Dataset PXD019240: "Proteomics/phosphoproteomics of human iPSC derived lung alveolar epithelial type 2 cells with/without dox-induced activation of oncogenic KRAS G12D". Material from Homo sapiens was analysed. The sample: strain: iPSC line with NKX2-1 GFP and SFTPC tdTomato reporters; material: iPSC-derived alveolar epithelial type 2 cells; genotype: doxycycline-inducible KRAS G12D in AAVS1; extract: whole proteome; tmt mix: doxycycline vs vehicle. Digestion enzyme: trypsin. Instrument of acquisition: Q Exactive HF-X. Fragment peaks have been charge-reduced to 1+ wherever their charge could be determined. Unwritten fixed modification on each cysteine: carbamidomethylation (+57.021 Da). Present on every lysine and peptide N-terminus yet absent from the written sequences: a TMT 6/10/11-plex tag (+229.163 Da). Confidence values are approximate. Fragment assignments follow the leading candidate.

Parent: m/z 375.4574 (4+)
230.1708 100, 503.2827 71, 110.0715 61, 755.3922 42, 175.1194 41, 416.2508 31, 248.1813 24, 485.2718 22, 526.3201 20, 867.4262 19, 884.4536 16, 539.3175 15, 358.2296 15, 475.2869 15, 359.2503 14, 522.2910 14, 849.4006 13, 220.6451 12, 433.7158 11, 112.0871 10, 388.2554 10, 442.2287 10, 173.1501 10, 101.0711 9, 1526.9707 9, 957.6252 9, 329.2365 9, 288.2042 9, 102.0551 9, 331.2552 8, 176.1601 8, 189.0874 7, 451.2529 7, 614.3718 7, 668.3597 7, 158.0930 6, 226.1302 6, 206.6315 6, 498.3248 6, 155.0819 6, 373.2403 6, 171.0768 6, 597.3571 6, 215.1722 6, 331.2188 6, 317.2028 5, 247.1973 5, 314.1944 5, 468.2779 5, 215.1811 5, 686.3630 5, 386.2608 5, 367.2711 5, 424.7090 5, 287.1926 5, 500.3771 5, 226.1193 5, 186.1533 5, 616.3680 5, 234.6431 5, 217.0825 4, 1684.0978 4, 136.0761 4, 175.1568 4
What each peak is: immonium Q 101.0711 | immonium E 102.0551 | immonium H 110.0715 | immonium R-NH3 112.0871 | y1-NH3 158.0930 | y1 175.1194 | internal SE-CO 189.0874 | internal SE 217.0825 | y3-NH3++ 226.1302 | whole tag 230.1708 | y3++ 234.6431 | y2-NH3 314.1944 | y2 331.2188 | a1 388.2554 | b1 416.2508 | y7-NH3++ 433.7158 | y7++ 442.2287 | y3-NH3 451.2529 | y3 468.2779 | a2 475.2869 | b2-H2O 485.2718 | b2 503.2827 | y4-NH3 522.2910 | y4 539.3175 | b3 616.3680 | y5 668.3597 | y6 755.3922
Proposed peptides:
* WSLQSEAHRR	confident
PTMs: only the fixed ones; Monoisotopic mass: 1497.8003 Da; Mass error: +0.1 ppm; Share of listed intensity explained: 63%; Bonds covered: 9 of 9; From protein: Fascin (FSCN1, Q16658); Protein's organism: Homo sapiens; Measured neutral mass: 1497.800 Da; Stretches of unproven order: none